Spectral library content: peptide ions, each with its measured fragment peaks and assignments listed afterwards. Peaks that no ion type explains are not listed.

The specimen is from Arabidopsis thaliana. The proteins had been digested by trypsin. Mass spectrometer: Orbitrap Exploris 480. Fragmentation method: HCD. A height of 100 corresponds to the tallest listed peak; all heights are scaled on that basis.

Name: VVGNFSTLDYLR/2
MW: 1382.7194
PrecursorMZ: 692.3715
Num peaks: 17
120.079 33 imm. F
136.074 12 imm. Y
171.147 86 a_2
175.117 14 y_1
199.142 34 b_2
256.161 8 b_3
271.136 13 int. VGN
451.258 30 y_3
566.292 10 y_4
679.373 8 y_5
683.361 33 prec-H2O++
780.411 28 y_6
867.444 65 y_7
1014.513 17 y_8
1128.560 14 y_9
1168.539 12 y_10-NH3
1185.572 100 y_10
Match confidence: good, 90%

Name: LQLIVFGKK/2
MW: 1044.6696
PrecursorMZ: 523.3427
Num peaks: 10
120.079 30 imm. F
129.100 77 y_1-H2O
147.111 24 y_1
186.123 22 int. GK
242.147 86 b_2
355.228 27 b_3
479.294 28 y_4
578.360 45 y_5
691.437 42 y_6
804.525 100 y_7
Match confidence: firm, 99%

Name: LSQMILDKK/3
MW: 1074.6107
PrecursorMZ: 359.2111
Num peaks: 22
129.100 100 y_1-H2O
129.592 8 y_2-NH3++
130.084 22 y_1-NH3
147.112 32 y_1
173.126 26 a_2
201.120 10 b_2
252.157 8 y_4++
257.194 12 y_2-H2O
275.203 72 y_2
311.165 20 b_3-H2O
329.177 31 b_3
342.199 13 int. ILD
347.132 20 int. SQM
357.207 7 int. LDK
372.218 16 y_3-H2O
390.228 26 y_3
429.734 17 y_7-NH3++
460.216 8 b_4
503.311 62 y_4
616.400 37 y_5
747.430 53 y_6
858.456 9 y_7-NH3
Match confidence: firm, 99%